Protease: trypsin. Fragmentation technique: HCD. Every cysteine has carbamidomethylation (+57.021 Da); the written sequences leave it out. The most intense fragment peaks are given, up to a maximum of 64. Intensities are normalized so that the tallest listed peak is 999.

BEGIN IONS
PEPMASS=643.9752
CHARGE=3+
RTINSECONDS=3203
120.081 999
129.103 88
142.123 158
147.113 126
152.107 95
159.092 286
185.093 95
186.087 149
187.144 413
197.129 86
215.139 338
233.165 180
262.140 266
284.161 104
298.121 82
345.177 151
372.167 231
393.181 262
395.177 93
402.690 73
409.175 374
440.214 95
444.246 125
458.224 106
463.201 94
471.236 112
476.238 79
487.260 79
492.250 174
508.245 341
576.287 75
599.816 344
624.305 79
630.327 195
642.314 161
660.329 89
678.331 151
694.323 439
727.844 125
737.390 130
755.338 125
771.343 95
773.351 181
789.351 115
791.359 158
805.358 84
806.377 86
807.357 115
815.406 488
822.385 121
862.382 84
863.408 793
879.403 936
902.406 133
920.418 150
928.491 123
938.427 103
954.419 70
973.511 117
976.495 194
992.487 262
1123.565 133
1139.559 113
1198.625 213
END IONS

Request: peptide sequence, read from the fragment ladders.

With a charge of 3+, the precursor at m/z 643.9752 amounts to 1928.904 Da as a neutral molecule.

y ions read from the C-terminal end; the starting point is water plus a proton (19.018):
y1 147.113: +128.095 = K
y2 262.140: +115.027 = D
y3 409.175: +147.035 = M(+15.99)
y4 508.245: +99.070 = V
y5 694.323: +186.078 = W
y6 822.385: +128.062 = Q
y7 879.403: +57.018 = G
y8 992.487: +113.084 = L/I
y9 1139.559: +147.072 = F
End of the y ladder to MH+: 790.35 = an unread stretch

b series, N-terminal residue first, counted from a proton (1.007):
b2 215.139: +214.132 = a gap (could be L/I + T, in either order)
b 476.238: +261.099 = a gap (could be F + N, in either order)
b 791.359: +315.121 = a gap (could be E + W, in either order)
b 938.427: +147.068 = F

From these steps alone: (214.132 Da)(261.099 Da)(315.121 Da)FLGQWVM(ox)DK. Mass does not tell L from I, so L stands for either.

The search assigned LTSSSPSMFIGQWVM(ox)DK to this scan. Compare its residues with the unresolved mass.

The gap of 214.132 is LT, calculated 214.132.
The gap of 261.099 is SSS, calculated 261.096.
The gap of 315.121 is PSM, calculated 315.125.
The peptide's calculated mass is 1928.901 Da.

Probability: 99%
Fragment ions: immonium F at 120.081, y1-18 at 129.103, y1 at 147.113, immonium W at 159.092, int. SP at 185.093, int. GQ at 186.087, a2 at 187.144, b2-18 at 197.129, b2 at 215.139, y2 at 262.140, b3-18 at 284.161, y3-64 at 345.177, int. GQW at 372.167, y6-18(2+) at 402.690, y3 at 409.175, y4-64 at 444.246, b5-18 at 458.224, int. PSMF at 463.201, int. GQWV at 471.236, b5 at 476.238, y4 at 508.245, int. PSMFI at 576.287, y5-64 at 630.327, b7-18 at 642.314, y5 at 694.323, y12(2+) at 727.844, b8-18 at 773.351, b8 at 791.359, y6-17 at 805.358, y7-64 at 815.406, y6 at 822.385, y7-17 at 862.382, y7 at 879.403, b9-18 at 920.418, y8-64 at 928.491, b9 at 938.427, y8 at 992.487, y9 at 1139.559